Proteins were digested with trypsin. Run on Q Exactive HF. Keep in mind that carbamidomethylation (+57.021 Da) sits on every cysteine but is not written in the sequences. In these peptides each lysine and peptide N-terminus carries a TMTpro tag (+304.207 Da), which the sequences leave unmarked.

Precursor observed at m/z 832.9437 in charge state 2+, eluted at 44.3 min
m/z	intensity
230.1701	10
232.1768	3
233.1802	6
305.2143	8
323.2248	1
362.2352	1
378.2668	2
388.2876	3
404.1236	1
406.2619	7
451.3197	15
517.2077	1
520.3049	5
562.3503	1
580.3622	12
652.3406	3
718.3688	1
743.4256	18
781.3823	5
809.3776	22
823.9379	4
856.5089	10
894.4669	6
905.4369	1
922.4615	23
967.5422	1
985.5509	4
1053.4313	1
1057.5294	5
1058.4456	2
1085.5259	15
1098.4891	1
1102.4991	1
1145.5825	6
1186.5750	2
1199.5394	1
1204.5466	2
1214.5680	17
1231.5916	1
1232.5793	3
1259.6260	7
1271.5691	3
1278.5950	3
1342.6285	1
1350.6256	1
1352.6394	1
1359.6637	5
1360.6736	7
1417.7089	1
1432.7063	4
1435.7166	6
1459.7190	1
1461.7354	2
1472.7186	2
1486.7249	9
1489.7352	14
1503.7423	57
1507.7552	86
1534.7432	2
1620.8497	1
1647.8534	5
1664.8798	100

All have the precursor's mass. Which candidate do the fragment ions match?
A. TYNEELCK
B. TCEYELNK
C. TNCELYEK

C (TNCELYEK). Match counts for b and y ions: 4 for A, 4 for B and 13 for C.

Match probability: 99%
Annotation: 451.32 (y(1)); 580.36 (y(2)); 743.43 (y(3)); 856.51 (y(4)); 985.55 (y(5)); 1145.58 (y(6)); 1259.63 (y(7)); 406.26 (b(1)); 520.30 (b(2)); 809.38 (b(4)); 922.46 (b(5)); 1085.53 (b(6)); 1214.57 (b(7)); 562.35 (y(2)-18); 967.54 (y(5)-18); 905.44 (b(5)-17); 378.27 (a(1)); 652.34 (a(3)); 781.38 (a(4)); 894.47 (a(5)); 1057.53 (a(6)); 1186.58 (a(7)); 823.94 (p-18^2+); 1664.88 (p); 404.12 (internal NCE); 517.21 (internal NCEL); 305.21 (intact tag)